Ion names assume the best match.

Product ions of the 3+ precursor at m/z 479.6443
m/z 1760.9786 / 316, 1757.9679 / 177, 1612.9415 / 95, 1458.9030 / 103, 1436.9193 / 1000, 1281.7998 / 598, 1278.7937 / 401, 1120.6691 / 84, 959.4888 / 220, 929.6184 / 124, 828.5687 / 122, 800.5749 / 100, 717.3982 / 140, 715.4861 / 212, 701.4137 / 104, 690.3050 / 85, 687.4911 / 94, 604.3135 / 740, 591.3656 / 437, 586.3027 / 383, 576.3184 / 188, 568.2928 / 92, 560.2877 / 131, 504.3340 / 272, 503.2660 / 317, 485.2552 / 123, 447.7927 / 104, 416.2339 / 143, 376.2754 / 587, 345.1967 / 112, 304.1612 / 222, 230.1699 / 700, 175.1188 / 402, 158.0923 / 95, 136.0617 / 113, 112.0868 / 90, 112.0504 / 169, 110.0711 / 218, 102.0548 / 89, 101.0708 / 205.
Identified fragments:
- 376.2754: y1 +K(tmt)
- 504.3340: y3 +GA
- 715.4861: b2 +(tmt)-QK(tmt)
- 687.4911: a2
- 1436.9193: prec
- 101.0708: imm Q
- 230.1699: intact tag
Proposed sequence: (tmt)-QK(tmt)FAGAK(tmt) (90%)
Molecular formula: C58[13C]12H116N13[15N]3O15 | Monoisotopic mass: 1435.9120 Da | Precursor mass error: -0.6 ppm | Matched intensity: 31% | Protein: ADP-ribosylation factor GTPase-activating protein 2 (ARFGAP2, Q8N6H7) | Location: 423-429 | Organism: Homo sapiens | Residues the ladder does not order: Q1-K2, F3-A4, G5-A6

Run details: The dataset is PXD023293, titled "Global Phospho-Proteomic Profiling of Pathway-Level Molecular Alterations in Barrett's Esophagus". Origin (species): Homo sapiens. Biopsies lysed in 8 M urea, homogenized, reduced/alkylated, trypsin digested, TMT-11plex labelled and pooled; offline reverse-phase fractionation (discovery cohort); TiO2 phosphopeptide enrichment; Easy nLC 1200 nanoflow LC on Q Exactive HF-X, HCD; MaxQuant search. Conditions of this sample: material: esophageal biopsy; multiplexed: Barrett's esophagus, paired adjacent normal and non-Barrett's control biopsies. Protease for the digest: trypsin. MS used: Q Exactive HF-X. Fragment peaks have been charge-reduced to 1+ wherever their charge could be determined.